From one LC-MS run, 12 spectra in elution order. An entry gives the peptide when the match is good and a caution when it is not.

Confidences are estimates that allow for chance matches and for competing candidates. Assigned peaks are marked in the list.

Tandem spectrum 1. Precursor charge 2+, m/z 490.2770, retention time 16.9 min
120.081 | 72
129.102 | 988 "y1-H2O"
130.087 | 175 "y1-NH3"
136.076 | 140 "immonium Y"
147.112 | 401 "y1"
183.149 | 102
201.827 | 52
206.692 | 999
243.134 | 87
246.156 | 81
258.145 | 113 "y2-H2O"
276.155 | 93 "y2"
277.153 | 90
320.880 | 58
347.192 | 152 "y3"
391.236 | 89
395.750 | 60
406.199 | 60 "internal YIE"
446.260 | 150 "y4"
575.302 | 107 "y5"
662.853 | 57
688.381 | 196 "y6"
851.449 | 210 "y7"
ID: KYIEVAEK
Match probability: 99%
Modified residues: none
Theoretical neutral mass: 978.5386 Da
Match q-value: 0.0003
Species: Pyrococcus furiosus
Measured neutral mass: 978.539 Da

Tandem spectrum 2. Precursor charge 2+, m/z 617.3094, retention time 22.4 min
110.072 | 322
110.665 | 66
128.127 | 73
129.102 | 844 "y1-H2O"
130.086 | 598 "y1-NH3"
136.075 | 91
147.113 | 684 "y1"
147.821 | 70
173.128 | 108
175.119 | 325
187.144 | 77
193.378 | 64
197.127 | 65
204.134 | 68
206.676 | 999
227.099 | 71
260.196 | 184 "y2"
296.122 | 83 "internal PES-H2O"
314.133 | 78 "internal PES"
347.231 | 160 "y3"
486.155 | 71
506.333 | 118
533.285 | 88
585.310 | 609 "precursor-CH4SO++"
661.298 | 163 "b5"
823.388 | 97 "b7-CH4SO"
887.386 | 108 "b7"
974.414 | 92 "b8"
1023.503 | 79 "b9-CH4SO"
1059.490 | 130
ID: DREM[+15.9949]LPESLK
Match probability: 90%
Modified residues: oxidation on M4
Theoretical neutral mass: 1232.6071 Da
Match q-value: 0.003
Species: Pyrococcus furiosus
Measured neutral mass: 1232.604 Da

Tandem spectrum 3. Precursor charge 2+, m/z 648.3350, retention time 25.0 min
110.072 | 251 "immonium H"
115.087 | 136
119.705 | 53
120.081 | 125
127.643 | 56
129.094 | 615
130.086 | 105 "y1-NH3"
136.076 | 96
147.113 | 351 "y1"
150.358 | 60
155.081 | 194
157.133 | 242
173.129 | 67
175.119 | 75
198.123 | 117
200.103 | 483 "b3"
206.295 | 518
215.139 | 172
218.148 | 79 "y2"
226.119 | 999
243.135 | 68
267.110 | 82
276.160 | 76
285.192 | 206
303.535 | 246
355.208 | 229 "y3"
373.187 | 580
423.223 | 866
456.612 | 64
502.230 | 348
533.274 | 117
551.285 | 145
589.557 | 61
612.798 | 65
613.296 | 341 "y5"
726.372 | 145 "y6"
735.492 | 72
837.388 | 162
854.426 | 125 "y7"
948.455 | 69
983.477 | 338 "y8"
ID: AGAIEQLEEHAK
Match probability: 99%
Modified residues: none
Theoretical neutral mass: 1294.6517 Da
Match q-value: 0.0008
Species: Pyrococcus furiosus
Measured neutral mass: 1294.655 Da

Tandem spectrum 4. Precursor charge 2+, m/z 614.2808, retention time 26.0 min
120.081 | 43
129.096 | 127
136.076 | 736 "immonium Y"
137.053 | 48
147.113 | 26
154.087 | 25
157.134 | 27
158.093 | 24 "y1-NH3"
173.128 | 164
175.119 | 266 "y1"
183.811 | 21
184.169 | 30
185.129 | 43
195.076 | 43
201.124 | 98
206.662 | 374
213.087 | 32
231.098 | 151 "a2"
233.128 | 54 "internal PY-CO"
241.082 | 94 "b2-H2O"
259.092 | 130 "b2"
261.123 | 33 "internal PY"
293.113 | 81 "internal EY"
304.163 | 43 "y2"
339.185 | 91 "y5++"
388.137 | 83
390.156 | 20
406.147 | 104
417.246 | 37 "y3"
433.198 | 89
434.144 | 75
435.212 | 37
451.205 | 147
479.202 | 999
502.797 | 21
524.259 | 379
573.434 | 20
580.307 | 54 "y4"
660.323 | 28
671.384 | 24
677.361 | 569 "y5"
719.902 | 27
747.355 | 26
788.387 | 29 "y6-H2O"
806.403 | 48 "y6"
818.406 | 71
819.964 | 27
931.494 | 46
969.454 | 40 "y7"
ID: EEYEPYLER
Match probability: 99%
Modified residues: none
Theoretical neutral mass: 1226.5455 Da
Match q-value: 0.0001
Species: Pyrococcus furiosus
Measured neutral mass: 1226.547 Da

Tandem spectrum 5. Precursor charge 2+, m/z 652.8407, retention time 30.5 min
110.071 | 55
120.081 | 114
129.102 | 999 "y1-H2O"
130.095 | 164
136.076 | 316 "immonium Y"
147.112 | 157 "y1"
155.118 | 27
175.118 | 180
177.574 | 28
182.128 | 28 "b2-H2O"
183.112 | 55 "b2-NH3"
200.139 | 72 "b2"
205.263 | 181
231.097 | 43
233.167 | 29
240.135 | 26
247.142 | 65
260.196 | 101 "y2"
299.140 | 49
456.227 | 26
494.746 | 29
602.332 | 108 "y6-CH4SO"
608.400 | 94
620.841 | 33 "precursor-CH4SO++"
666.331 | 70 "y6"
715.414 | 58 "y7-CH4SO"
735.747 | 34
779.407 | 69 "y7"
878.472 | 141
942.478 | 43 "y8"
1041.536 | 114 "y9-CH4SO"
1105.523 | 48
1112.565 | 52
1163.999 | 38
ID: KAYYLGMM[+15.9949]ALK
Match probability: 55%
Competing matches: KAYYLGM[+15.9949]MALK - 45%
Species: Pyrococcus furiosus
Measured neutral mass: 1303.667 Da

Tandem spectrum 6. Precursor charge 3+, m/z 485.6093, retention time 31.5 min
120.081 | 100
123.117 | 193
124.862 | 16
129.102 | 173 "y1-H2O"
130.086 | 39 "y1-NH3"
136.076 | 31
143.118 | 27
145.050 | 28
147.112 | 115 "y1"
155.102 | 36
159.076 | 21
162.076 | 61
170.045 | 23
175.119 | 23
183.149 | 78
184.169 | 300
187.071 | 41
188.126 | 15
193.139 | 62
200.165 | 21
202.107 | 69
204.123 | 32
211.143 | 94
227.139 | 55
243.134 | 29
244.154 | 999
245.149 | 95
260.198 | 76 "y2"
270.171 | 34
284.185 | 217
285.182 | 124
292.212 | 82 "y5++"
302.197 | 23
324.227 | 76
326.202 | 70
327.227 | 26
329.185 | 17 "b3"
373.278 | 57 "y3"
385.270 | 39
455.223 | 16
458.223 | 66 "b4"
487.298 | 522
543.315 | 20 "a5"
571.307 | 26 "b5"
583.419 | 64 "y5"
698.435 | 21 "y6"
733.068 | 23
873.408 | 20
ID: KAEELGEDPIILK
Match probability: 90%
Modified residues: none
Theoretical neutral mass: 1453.8028 Da
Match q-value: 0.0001
Species: Pyrococcus furiosus
Measured neutral mass: 1453.806 Da

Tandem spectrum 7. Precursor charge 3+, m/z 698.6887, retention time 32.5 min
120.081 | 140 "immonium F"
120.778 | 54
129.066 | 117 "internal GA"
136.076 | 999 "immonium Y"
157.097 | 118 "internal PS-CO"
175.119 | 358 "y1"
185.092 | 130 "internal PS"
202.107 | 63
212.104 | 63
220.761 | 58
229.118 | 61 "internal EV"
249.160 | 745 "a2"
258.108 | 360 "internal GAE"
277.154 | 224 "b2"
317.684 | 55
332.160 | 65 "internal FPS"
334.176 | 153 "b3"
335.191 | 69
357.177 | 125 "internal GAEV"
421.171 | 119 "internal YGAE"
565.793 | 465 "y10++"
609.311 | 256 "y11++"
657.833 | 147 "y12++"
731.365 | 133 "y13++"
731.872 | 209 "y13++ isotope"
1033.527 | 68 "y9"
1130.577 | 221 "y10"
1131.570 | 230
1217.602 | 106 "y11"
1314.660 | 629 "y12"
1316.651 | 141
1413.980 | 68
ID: IYGAEVFPSPSENTEIGKR
Match probability: 90%
Modified residues: none
Theoretical neutral mass: 2093.0429 Da
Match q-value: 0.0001
Species: Pyrococcus furiosus
Measured neutral mass: 2093.044 Da

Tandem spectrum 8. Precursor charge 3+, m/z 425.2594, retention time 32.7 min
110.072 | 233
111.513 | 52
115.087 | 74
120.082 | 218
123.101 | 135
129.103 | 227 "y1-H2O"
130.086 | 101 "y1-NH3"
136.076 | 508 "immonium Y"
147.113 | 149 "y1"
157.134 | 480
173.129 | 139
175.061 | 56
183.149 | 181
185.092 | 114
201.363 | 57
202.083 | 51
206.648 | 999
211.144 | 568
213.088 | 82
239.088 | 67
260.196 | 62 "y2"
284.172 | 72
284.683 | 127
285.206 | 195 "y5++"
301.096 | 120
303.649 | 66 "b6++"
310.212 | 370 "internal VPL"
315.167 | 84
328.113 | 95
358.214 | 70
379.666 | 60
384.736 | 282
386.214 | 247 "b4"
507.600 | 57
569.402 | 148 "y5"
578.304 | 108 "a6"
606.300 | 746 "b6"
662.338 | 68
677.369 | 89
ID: RASAYGVPLVIK
Match probability: 90%
Modified residues: none
Theoretical neutral mass: 1272.7554 Da
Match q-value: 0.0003
Measured neutral mass: 1272.756 Da

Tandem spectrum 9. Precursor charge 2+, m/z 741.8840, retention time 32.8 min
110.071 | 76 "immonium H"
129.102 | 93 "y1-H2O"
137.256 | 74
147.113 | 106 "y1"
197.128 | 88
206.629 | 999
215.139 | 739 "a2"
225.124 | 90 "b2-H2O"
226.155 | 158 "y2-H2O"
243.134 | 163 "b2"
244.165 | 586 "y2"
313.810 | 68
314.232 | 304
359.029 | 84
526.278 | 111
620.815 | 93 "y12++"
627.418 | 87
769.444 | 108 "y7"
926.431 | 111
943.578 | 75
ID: ELADADVHGFLAPK
Match probability: 90%
Modified residues: none
Theoretical neutral mass: 1481.7514 Da
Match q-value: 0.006
Measured neutral mass: 1481.753 Da

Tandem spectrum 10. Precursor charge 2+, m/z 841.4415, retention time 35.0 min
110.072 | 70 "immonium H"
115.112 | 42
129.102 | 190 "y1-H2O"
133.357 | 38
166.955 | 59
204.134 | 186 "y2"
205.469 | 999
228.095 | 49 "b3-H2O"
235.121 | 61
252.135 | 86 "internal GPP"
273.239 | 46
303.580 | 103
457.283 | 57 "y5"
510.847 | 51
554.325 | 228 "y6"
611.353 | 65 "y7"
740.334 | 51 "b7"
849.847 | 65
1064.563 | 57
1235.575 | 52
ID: TGSM[+15.9949]PHLLFAGPPGVGK
Match probability: 90%
Modified residues: oxidation on M4
Theoretical neutral mass: 1680.8658 Da
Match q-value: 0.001
Species: Pyrococcus furiosus
Measured neutral mass: 1680.868 Da

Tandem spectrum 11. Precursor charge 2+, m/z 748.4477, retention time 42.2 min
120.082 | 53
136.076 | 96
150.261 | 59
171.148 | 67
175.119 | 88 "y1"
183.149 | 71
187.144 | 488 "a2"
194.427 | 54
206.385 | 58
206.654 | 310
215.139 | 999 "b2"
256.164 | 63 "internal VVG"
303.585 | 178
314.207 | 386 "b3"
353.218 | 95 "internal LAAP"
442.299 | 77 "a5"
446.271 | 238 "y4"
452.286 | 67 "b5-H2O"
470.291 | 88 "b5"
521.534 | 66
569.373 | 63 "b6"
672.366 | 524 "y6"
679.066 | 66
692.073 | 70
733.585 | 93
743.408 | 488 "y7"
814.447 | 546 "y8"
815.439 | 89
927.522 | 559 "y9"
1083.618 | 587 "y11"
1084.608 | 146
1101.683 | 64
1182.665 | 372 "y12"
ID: TLVVGVLAAPEGITR
Match probability: 99%
Modified residues: none
Theoretical neutral mass: 1494.8770 Da
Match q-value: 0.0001
Species: Pyrococcus furiosus
Measured neutral mass: 1494.881 Da

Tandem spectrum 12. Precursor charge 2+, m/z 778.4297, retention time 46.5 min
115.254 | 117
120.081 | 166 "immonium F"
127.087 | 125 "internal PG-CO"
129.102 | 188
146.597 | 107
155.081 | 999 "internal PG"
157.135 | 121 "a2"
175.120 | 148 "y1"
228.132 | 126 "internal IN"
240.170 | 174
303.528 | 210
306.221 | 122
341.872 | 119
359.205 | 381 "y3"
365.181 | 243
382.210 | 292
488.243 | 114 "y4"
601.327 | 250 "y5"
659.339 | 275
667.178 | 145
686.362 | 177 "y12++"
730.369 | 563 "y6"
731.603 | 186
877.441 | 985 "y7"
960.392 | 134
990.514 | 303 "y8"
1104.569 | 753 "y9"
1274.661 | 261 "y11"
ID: LAPGINLFEIESPR
Match probability: 99%
Modified residues: none
Theoretical neutral mass: 1554.8406 Da
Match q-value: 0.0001
Measured neutral mass: 1554.845 Da

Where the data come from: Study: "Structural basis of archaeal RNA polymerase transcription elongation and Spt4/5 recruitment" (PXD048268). Biological source: Pyrococcus furiosus. His-tag pulldown on MagneHis beads from lysed cells, acetone precipitation, SDS-PAGE with 23 gel slices, in-gel trypsin digestion, C18 nanoLC, Q Exactive HF DDA Top30; Mascot-merged results per lane. Proteins were subjected to digestion with trypsin. Instrument | Q Exactive HF.